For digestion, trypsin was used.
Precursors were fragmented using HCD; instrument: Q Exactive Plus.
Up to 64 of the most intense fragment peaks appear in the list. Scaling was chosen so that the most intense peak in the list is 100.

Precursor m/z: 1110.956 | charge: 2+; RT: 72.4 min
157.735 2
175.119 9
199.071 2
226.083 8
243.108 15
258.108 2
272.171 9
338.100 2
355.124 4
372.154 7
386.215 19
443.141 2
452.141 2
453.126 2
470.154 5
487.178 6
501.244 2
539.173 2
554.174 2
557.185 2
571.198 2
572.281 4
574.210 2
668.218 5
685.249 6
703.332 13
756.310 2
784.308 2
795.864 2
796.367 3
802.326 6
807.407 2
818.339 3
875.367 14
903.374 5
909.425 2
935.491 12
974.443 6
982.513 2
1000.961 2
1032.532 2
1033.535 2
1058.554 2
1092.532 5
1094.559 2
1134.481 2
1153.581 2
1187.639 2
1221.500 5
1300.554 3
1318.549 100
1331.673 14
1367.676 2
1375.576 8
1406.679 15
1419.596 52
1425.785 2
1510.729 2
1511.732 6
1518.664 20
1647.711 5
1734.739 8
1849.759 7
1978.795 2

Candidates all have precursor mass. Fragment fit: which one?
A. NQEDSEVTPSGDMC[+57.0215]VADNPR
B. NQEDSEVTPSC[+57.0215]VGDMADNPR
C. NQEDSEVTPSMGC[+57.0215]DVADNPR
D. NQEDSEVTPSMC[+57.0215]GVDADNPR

B fits best. The matched b and y ions number 20 for A, 23 for B, 20 for C and 20 for D.

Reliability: high, 99%
Ions assigned: y1 175.119, y2 272.171, y3 386.215, y4 501.244, y5 572.281, y7 818.339, y8 875.367, y9 974.443, y10 1134.481, y11 1221.500, y12 1318.549, y13 1419.596, y14 1518.664, y15 1647.711, y16 1734.739, y17 1849.759, y18 1978.795, b2 243.108, b3 372.154, b4 487.178, b5 574.210, b7 802.326, b8 903.374, y12-H2O 1300.554, b2-NH3 226.083, b3-NH3 355.124, b4-NH3 470.154, b5-NH3 557.185, b6-H2O 685.249, b7-H2O 784.308, internal-QE 258.108